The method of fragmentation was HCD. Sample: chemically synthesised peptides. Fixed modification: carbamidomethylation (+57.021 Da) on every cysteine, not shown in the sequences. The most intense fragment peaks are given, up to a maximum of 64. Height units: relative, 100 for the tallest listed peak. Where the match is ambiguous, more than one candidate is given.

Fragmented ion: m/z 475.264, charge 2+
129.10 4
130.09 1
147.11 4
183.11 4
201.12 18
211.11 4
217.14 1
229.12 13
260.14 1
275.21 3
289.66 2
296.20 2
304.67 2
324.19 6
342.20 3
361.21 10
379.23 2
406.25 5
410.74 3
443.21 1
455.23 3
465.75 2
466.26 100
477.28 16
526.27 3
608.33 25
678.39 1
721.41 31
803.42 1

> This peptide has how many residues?
Length: 8 residues.

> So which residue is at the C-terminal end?
The residue is lysine (K).

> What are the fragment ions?
y1 +K (147.11), y2 +K (275.21), y3 +M (406.25), y4 +A (477.28), y5 +M (608.33), y5(2+) (304.67), y6 +I (721.41), y6(2+) (361.21), y7(2+) +V (410.74), b2 +EV (229.12), b3 +I (342.20), b7 (803.42), y1-H2O (129.10), y1-NH3 (130.09), b2-H2O (211.11), b3-H2O (324.19), b4-H2O (455.23), b5-H2O (526.27), a2 (201.12), prec-H2O(2+) (466.26), internal MK (260.14)

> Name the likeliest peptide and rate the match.
EVIMAMKK (99%)